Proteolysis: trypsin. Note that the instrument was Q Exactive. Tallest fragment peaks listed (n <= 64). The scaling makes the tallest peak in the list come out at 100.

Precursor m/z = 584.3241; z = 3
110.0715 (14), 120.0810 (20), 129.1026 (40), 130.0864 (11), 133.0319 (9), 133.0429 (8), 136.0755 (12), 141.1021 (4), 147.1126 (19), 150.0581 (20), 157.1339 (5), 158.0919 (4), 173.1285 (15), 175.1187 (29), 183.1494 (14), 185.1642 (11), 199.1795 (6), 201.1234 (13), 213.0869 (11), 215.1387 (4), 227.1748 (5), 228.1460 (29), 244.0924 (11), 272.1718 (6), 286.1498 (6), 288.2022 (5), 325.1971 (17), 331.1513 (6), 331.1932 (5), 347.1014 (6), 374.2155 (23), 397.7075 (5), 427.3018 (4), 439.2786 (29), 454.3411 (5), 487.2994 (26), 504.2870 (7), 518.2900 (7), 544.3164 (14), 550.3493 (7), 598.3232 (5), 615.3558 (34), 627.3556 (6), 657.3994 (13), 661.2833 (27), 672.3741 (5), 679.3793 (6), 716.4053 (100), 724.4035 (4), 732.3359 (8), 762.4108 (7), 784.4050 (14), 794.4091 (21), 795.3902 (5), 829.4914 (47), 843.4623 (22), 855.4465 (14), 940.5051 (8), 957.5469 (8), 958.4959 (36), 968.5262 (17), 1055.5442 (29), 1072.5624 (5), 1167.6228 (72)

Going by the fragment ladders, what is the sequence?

The uncharged mass of the precursor at m/z 584.3241 (3+) is 1749.950 Da.

y ladder, read from the C-terminal end, beginning with water plus a proton (19.018):
y1 175.1187: +156.1009 = R
y3 374.2155: +199.0968 = maybe A + Q; order not shown
y4 487.2994: +113.0839 = L/I
y5 615.3558: +128.0564 = Q
y6 716.4053: +101.0495 = T
y7 829.4914: +113.0861 = L/I
y8 957.5469: +128.0555 = Q
y9 1072.5624: +115.0155 = D
MH+ exceeds the last y ion by 678.40, corresponding to a gap, not read here

With a proton (1.007) as the starting point, the b ladder from the N-terminus reads:
b2 228.1460: +227.1387 = maybe A + R, or L/I + N, or Q + V; order not shown
b3 325.1971: +97.0511 = P
b5 550.3493: +225.1522 = maybe K + P; order not shown
b6 679.3793: +129.0300 = E
b7 794.4091: +115.0298 = D

Putting the steps together: (227.1387 Da)P(225.1522 Da)EDQLTQL(199.0968 Da)R. This is not a full sequence. I and L are not distinguished.

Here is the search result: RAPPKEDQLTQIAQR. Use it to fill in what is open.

227.1387 Da is RA, whose residues add up to 227.138.
225.1522 Da is PK, whose residues add up to 225.148.
199.0968 Da is AQ, whose residues add up to 199.096.
Whole peptide: calculated 1749.949 Da, measured 1749.950.

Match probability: 99%
What each peak is:
* 158.0919 = y1-NH3
* 175.1187 = y1
* 215.1387 = int. LT
* 228.1460 = b2
* 244.0924 = int. DQ
* 286.1498 = y2-NH3
* 325.1971 = b3
* 331.1932 = b6-H2O^2
* 374.2155 = y3
* 397.7075 = b7^2
* 487.2994 = y4
* 518.2900 = b9^2
* 550.3493 = b5
* 598.3232 = y5-NH3
* 615.3558 = y5
* 679.3793 = b6
* 716.4053 = y6
* 762.4108 = y13^2
* 794.4091 = b7
* 829.4914 = y7
* 940.5051 = y8-NH3
* 957.5469 = y8
* 1055.5442 = y9-NH3
* 1072.5624 = y9